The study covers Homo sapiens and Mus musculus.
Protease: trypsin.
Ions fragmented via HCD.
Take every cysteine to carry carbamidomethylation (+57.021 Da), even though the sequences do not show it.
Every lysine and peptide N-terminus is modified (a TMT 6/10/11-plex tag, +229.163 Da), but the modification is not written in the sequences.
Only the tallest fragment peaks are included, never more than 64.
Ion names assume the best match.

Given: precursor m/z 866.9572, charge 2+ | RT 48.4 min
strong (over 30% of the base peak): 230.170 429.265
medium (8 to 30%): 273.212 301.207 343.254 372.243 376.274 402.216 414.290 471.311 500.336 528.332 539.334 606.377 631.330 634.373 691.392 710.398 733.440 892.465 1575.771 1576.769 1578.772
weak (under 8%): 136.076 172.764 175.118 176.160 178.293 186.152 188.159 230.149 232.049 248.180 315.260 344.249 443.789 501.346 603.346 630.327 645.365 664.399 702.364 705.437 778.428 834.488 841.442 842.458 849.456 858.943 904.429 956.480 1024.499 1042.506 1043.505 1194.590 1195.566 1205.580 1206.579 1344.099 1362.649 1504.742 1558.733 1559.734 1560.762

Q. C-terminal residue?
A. K, that is, lysine.

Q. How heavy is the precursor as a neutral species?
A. Mass (neutral) 1731.900 Da, computed as (m/z − 1.00728) × 2.

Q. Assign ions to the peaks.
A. 376.27 (y1 +K) | 539.33 (y2 +Y) | 710.40 (y4 +GN) | 841.44 (y5 +M) | 1042.51 (y7 +SN) | 1205.58 (y8 +Y) | 301.21 (b1 +A) | 372.24 (b2 +A) | 429.27 (b3 +G) | 528.33 (b4 +V) | 691.39 (b5 +Y) | 778.43 (b6 +S) | 892.47 (b7 +N) | 1024.50 (y7-H2O) | 273.21 (a1) | 344.25 (a2) | 500.34 (a4) | 136.08 (immonium Y) | 230.17 (cleaved tag) | 1043.51 (y7 iso1) | 1206.58 (y8 iso1)

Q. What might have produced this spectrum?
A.
1. AAGVYSNMGNYK	almost certain

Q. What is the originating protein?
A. Dipeptidyl peptidase 3 (DPP3, Q9NY33, Homo sapiens), residues 96 to 107 (not unique: other genes encoding it, 2).